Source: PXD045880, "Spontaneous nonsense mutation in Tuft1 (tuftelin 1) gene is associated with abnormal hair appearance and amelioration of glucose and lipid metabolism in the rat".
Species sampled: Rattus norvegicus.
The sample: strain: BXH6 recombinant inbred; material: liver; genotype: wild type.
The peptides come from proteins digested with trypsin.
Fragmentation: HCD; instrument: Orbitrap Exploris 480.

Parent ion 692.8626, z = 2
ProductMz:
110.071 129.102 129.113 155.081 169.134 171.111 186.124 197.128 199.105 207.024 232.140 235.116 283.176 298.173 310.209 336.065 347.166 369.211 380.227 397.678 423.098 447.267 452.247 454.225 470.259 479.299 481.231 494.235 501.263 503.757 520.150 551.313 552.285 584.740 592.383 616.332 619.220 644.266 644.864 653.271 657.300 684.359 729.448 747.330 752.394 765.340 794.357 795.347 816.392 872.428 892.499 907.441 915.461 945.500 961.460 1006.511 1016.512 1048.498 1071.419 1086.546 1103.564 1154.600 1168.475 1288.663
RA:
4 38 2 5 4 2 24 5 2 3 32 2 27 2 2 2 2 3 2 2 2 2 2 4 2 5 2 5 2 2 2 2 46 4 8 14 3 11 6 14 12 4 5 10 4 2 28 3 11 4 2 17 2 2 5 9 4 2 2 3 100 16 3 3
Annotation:
- y4, 501.263
- y7 +PAM[+15.9949], 816.392
- y8 +V, 915.461
- y9 +T, 1016.512
- b2 +TP, 199.105
- b3 +V, 298.173
- b4 +A, 369.211
- b5 +T, 470.259
- y1-18, 129.102
- y7-64, 752.394
- b5-18, 452.247
- b6-18, 551.313
- a2, 171.111
- parent-17(2+), 684.359
ID: TPVATVPAM[+15.9949]PQEK, 90%
Formula: C60H101N15O20S | Share of listed intensity explained: 14% | Bond coverage: 6 of 12 | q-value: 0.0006 | Measured neutral mass: 1383.711 Da